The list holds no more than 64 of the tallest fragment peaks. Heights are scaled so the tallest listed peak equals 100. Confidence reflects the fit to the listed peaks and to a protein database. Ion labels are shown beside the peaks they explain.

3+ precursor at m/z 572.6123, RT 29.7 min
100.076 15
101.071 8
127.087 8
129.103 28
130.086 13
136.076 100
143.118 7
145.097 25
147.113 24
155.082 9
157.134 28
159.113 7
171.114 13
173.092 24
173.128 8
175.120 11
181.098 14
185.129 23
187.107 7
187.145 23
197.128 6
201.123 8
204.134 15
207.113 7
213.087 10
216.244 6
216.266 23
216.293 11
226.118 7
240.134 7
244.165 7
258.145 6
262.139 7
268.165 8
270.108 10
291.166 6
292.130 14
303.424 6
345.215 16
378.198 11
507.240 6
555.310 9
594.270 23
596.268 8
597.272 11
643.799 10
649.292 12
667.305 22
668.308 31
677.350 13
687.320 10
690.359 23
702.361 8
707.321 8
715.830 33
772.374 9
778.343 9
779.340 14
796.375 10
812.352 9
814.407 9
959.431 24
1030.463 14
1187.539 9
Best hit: unknown
Precursor neutral mass: 1714.815 Da

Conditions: Cleaved with trypsin. Frag. method: HCD.